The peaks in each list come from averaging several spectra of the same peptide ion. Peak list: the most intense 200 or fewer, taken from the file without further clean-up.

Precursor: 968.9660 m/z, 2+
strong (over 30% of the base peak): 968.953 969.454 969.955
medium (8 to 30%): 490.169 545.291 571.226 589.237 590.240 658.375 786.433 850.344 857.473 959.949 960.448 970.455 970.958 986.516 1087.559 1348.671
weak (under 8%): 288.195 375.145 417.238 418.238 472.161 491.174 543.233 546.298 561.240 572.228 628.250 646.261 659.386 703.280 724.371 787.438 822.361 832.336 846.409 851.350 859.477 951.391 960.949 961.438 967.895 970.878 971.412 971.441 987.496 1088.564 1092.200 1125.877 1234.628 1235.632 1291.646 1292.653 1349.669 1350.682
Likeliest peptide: SGTEDVGGFTEAQLQELR (confidence 0.99)
Mods: none
Formula: C81H129N23O32
Explained intensity: 91%
Backbone bonds with an ion: 14 of 17
Residues whose order the peaks leave open: S1-T3, L17-R18
Peak annotations: y(2) (288.195); y(3) (417.238); y(4) (545.291); y(5) (658.375); y(6) (786.433); y(7) (857.473); y(8) (986.516); y(9) (1087.559); y(10) (1234.628); y(11) (1291.646); y(12) (1348.671); y(13)^2+ (724.371); y(15)^2+ (846.409); b(4) (375.145); b(5) (490.169); b(6) (589.237); b(7) (646.261); b(8) (703.280); b(9) (850.344); b(10) (951.391); b(5)-H2O (472.161); b(6)-H2O (571.226); b(7)-H2O (628.250); b(9)-H2O (832.336); a(6) (561.240); a(9) (822.361); prec-H2O^2+ (959.949); prec-NH3^2+ (960.448); prec^2+ (968.953); y(3) isotope (418.238); b(5) isotope (491.174); y(4) isotope (546.298); b(6)-H2O isotope (572.228); b(6) isotope (590.240); y(5) isotope (659.386); y(6) isotope (787.438); b(9) isotope (851.350); prec-NH3^2+ isotope (960.949); prec-NH3^2+ 2nd isotope (961.438); prec^2+ isotope (969.454); prec^2+ 2nd isotope (969.955); prec^2+ 3rd isotope (970.455); y(9) isotope (1088.564); y(10) isotope (1235.632); y(11) isotope (1292.653); y(12) isotope (1349.669); y(12) 2nd isotope (1350.682)

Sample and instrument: Species sampled: Zea mays. MS2 fragmentation method: CID.